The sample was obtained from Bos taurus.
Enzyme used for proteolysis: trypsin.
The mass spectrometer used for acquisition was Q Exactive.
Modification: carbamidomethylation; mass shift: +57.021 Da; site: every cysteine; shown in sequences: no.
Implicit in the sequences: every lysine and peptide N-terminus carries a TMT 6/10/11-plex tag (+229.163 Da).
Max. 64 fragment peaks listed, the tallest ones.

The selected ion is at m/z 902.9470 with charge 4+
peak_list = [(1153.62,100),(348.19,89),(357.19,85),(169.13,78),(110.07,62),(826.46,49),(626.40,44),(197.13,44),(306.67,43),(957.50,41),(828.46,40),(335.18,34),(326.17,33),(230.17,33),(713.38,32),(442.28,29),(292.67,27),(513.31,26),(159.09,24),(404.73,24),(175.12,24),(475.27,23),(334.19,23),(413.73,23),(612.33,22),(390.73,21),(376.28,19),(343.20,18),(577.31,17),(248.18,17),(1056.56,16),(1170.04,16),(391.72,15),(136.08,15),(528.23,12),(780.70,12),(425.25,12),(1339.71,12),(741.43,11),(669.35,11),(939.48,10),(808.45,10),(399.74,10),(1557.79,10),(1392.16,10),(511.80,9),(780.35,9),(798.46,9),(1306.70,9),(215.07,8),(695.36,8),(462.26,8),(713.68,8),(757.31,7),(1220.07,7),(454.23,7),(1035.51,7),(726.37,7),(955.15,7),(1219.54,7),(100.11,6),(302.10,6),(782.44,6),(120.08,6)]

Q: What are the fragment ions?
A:
- 175.12: y1 +R
- 442.28: y4 +PVA
- 513.31: y5 +A
- 626.40: y6 +I
- 741.43: y7 +D
- 828.46: y8 +S
- 957.50: y9 +E
- 1056.56: y10 +V
- 1153.62: y11 +P
- 577.31: y11(2+)
- 1339.71: y13 +SV
- 1557.79: y15 +SM
- 1392.16: y26(2+)
- 475.27: b3 +SGT
- 612.33: b4 +H
- 306.67: b4(2+)
- 713.38: b5 +T
- 357.19: b5(2+)
- 826.46: b6 +L
- 413.73: b6(2+)
- 462.26: b7(2+) +P
- 511.80: b8(2+) +V
- 726.37: b12(2+)
- 713.68: b18(3+)
- 425.25: y4-NH3
- 695.36: b5-H2O
- 348.19: b5-H2O(2+)
- 808.45: b6-H2O
- 404.73: b6-H2O(2+)
- 1170.04: b20-H2O(2+)
- 1220.07: b21-NH3(2+)
- 798.46: a6
- 169.13: PV-CO internal
- 197.13: PV internal
- 326.17: PVE internal
- 528.23: PVESD internal
- 110.07: immonium H
- 120.08: immonium F
- 230.17: cleaved tag

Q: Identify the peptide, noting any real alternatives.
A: SGTHTLPVEQGDMQGHFSMSVPVESDIAPVAR (prob. 0.99)

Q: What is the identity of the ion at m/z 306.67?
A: Peak m/z 306.67 -> b4(2+): the first 4 residues (SGTH), charge 2+.

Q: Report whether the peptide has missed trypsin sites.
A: Count: 0.